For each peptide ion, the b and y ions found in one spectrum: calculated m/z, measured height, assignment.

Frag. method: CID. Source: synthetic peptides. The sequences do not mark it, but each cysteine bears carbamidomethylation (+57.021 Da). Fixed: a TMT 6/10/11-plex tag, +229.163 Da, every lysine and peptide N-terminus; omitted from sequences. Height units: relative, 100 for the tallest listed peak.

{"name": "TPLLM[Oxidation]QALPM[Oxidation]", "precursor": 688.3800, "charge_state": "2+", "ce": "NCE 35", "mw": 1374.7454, "mass": [263.11, 376.19, 428.27, 575.29, 654.44, 1000.57, 1113.65], "rel": [11, 1, 3, 100, 2, 2, 24], "ion": ["y2", "y3", "b2", "y5", "b4", "b7", "b8"]}

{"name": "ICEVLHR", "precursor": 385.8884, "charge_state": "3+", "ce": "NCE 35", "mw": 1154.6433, "mass": [156.59, 175.12, 213.13, 262.67, 312.18, 327.19, 343.25, 407.21, 425.26, 491.27, 503.28, 524.33, 632.33, 653.37, 731.40, 844.48], "rel": [6, 12, 12, 19, 43, 3, 17, 1, 100, 11, 17, 15, 53, 4, 15, 2], "ion": ["y2(2+)", "y1", "y3(2+)", "y4(2+)", "y2", "y5(2+)", "b1", "y6(2+)", "y3", "b6(2+)", "b2", "y4", "b3", "y5", "b4", "b5"]}

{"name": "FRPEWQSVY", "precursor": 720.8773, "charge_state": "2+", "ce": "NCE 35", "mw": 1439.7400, "mass": [281.15, 377.24, 380.22, 473.26, 533.34, 537.29, 580.81, 630.39, 682.32, 759.44, 908.41, 945.51, 1064.52, 1073.57, 1160.60, 1259.67], "rel": [2, 2, 7, 3, 8, 29, 100, 89, 2, 19, 4, 7, 3, 15, 15, 4], "ion": ["y2", "b1", "b4(2+)", "b5(2+)", "b2", "b6(2+)", "b7(2+)", "b3", "y5", "b4", "y7", "b5", "y8", "b6", "b7", "b8"]}

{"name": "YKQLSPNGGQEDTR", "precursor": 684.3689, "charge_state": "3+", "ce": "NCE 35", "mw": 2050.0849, "mass": [276.17, 375.75, 439.78, 496.32, 530.74, 539.84, 645.38, 651.31, 673.90, 702.41, 762.34, 766.44, 829.94, 830.96, 876.38, 878.55, 888.47, 938.99, 973.43, 991.63, 1060.47, 1078.67], "rel": [19, 1, 6, 8, 1, 14, 4, 1, 2, 2, 2, 5, 2, 6, 1, 1, 100, 3, 8, 3, 4, 5], "ion": ["y2", "b2(2+)", "b3(2+)", "b4(2+)", "y10(2+)", "b5(2+)", "b7(2+)", "y12(2+)", "b8(2+)", "b9(2+)", "y7", "b10(2+)", "y13(2+)", "b11(2+)", "y8", "b3", "b12(2+)", "b13(2+)", "y9", "b4", "y10", "b5"]}